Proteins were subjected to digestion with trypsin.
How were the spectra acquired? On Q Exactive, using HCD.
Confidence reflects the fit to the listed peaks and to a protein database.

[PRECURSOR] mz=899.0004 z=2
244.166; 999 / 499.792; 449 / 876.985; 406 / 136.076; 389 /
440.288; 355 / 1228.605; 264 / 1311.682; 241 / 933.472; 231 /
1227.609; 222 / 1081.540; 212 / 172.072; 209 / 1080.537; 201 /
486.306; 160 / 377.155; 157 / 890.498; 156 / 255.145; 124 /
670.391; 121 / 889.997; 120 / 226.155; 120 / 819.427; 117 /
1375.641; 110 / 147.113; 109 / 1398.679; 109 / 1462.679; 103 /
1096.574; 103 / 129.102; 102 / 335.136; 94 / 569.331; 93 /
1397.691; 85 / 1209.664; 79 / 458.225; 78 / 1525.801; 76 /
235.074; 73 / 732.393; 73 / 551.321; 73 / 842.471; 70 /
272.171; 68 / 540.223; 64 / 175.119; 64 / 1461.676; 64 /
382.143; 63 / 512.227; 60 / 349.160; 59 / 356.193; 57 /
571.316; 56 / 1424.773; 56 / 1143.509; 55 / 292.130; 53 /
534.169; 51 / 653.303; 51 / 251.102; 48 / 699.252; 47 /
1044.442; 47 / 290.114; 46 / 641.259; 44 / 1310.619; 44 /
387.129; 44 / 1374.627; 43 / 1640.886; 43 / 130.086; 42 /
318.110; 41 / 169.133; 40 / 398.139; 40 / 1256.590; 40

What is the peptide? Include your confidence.
VTQEIIDRLNEITPR (almost certain)

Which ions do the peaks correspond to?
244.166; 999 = unassigned / 499.792; 449 = y8²⁺ / 876.985; 406 = unassigned / 136.076; 389 = unassigned /
440.288; 355 = unassigned / 1228.605; 264 = unassigned / 1311.682; 241 = b11 / 933.472; 231 = unassigned /
1227.609; 222 = unassigned / 1081.540; 212 = unassigned / 172.072; 209 = unassigned / 1080.537; 201 = unassigned /
486.306; 160 = y4 / 377.155; 157 = unassigned / 890.498; 156 = parent-NH3²⁺ / 255.145; 124 = y2-NH3 /
670.391; 121 = y11²⁺ / 889.997; 120 = parent-H2O²⁺ / 226.155; 120 = unassigned / 819.427; 117 = unassigned /
1375.641; 110 = unassigned / 147.113; 109 = unassigned / 1398.679; 109 = unassigned / 1462.679; 103 = unassigned /
1096.574; 103 = y9-NH3 / 129.102; 102 = unassigned / 335.136; 94 = unassigned / 569.331; 93 = unassigned /
1397.691; 85 = unassigned / 1209.664; 79 = y10-NH3 / 458.225; 78 = b4 / 1525.801; 76 = b13 /
235.074; 73 = unassigned / 732.393; 73 = unassigned / 551.321; 73 = unassigned / 842.471; 70 = y7 /
272.171; 68 = y2 / 540.223; 64 = unassigned / 175.119; 64 = y1 / 1461.676; 64 = unassigned /
382.143; 63 = unassigned / 512.227; 60 = unassigned / 349.160; 59 = unassigned / 356.193; 57 = y3-NH3 /
571.316; 56 = b5 / 1424.773; 56 = b12 / 1143.509; 55 = unassigned / 292.130; 53 = unassigned /
534.169; 51 = unassigned / 653.303; 51 = unassigned / 251.102; 48 = unassigned / 699.252; 47 = unassigned /
1044.442; 47 = unassigned / 290.114; 46 = unassigned / 641.259; 44 = unassigned / 1310.619; 44 = unassigned /
387.129; 44 = unassigned / 1374.627; 43 = unassigned / 1640.886; 43 = unassigned / 130.086; 42 = unassigned /
318.110; 41 = unassigned / 169.133; 40 = unassigned / 398.139; 40 = unassigned / 1256.590; 40 = unassigned
Probably co-isolated: GNYSM[Oxidation]FFNSYEPVPK, charge 2, m/z 898.40; its peaks: y1 = 147.113; b2 = 172.072; y2 = 244.166; b3 = 335.136; y4 = 440.288; y5 = 569.331; y6 = 732.393; y7 = 819.427; y8 = 933.472; y9 = 1080.537; y10 = 1227.609; y12 = 1461.676